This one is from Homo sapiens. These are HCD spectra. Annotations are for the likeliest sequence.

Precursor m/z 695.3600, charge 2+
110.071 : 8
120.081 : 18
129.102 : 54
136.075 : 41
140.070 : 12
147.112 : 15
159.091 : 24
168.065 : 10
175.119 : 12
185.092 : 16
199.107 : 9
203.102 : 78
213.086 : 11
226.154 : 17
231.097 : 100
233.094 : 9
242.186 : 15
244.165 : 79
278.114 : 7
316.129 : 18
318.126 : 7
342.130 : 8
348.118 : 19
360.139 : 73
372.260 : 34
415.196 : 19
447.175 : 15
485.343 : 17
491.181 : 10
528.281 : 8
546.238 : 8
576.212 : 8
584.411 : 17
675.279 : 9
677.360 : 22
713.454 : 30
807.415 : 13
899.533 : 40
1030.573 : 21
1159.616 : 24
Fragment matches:
147.112 → y1 +K
244.165 → y2 +P
372.260 → y3 +K
485.343 → y4 +L
584.411 → y5 +V
713.454 → y6 +E
899.533 → y7 +W
1030.573 → y8 +M
1159.616 → y9 +E
231.097 → b2 +TE
360.139 → b3 +E
491.181 → b4 +M
129.102 → y1-H2O
226.154 → y2-H2O
213.086 → b2-H2O
342.130 → b3-H2O
203.102 → a2
242.186 → internal LK
316.129 → internal WE
318.126 → internal MW
415.196 → internal WEV
528.281 → internal WEVL
546.238 → internal MWEV
576.212 → internal EEMW
159.091 → immonium W
Shortlist:
- TEEMWEVLKPK, high, 99%
Chemical formula: C63H100N14O19S
Calculated mass: 1388.7010 Da
Error: +3.2 ppm
Cleavages seen: 9 of 10
Protein: Di-N-acetylchitobiase (CTBS, Q01459)
Location: 371-381
Order taken from the database: T1-E2